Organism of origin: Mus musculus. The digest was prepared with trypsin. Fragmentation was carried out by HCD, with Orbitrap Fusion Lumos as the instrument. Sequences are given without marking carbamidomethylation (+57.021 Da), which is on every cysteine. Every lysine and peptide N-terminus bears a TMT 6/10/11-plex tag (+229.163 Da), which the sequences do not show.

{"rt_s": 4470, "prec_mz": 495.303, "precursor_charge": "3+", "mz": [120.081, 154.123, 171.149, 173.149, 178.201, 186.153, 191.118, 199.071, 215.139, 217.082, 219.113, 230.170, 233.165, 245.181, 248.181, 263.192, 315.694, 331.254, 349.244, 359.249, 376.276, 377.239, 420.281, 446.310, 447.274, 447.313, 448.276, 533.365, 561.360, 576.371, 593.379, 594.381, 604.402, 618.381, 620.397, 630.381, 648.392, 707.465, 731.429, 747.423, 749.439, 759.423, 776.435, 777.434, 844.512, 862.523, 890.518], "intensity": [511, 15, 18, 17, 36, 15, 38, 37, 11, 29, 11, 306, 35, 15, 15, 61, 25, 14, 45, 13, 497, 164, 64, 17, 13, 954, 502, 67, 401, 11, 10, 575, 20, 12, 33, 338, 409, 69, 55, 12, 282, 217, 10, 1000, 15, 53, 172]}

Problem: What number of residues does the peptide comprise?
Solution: 9 residues.

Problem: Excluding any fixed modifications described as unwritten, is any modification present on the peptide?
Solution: No, there is none to report.

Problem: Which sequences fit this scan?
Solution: FAISELFAK [0.99]

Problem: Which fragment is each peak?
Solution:
ion	m/z
immonium F	120.081
internal-FA-CO	191.118
internal-SE-H2O	199.071
internal-SE	217.082
internal-FA	219.113
whole tag	230.170
a(1)	349.244
y(1)-NH3	359.249
y(1)	376.276
b(1)	377.239
a(2)	420.281
y(2)	447.313
b(2)	448.276
a(3)	533.365
b(3)	561.360
y(3)-H2O	576.371
y(3)	594.381
a(4)	620.397
b(4)-H2O	630.381
b(4)	648.392
y(4)	707.465
a(5)	749.439
b(5)-H2O	759.423
b(5)	777.434
a(6)	862.523
b(6)	890.518

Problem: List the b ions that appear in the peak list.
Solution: b1, b2, b3, b4, b5 and b6.

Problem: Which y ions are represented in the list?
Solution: y1, y2, y3 and y4.

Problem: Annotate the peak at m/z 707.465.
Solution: At m/z 707.465: y(4), corresponding to the last 4 residues (LFAK), charge 1+.